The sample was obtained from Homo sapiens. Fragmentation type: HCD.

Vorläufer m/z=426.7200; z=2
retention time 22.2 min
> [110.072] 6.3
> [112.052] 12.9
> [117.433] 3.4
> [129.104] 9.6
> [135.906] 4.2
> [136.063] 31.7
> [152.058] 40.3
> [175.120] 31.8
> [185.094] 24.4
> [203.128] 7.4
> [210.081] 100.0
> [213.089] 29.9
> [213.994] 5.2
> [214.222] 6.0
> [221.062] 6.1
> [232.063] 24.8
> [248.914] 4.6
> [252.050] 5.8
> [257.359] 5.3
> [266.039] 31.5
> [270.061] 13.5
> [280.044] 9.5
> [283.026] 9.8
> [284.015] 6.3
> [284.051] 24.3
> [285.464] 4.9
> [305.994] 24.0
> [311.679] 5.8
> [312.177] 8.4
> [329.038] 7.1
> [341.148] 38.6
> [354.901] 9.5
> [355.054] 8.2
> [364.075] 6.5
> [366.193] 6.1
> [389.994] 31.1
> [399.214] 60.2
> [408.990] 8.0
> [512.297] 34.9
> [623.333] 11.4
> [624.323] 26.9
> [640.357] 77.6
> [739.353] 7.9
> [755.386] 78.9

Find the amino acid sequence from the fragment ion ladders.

The precursor at m/z 426.7200, charge 2+, has a neutral mass of 851.425 Da.

The y ions, taken from the C-terminus, build up from water plus a proton (19.018):
y1 175.120: +156.102 = R
y2 312.177: +137.057 = H
y3 399.214: +87.037 = S
y4 512.297: +113.083 = L/I
y5 640.357: +128.060 = Q
y6 755.386: +115.029 = D
Step from the final y ion to the whole peptide (MH+): 97.05 = P

b series, N-terminal residue first, counted from a proton (1.007):
b2 213.089: +212.082 = a gap, perhaps D + P
b3 341.148: +128.059 = Q

Peptide match PDQISHR; calc. mass 851.425 Da. These steps cannot tell L from I.

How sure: 90%
Peak assignments:
* 175.12 = y1
* 312.18 = y2
* 399.21 = y3
* 512.30 = y4
* 640.36 = y5
* 755.39 = y6
* 213.09 = b2
* 341.15 = b3
* 623.33 = y5-NH3
* 311.68 = y5-H2O^2+
* 185.09 = a2
* 110.07 = H immonium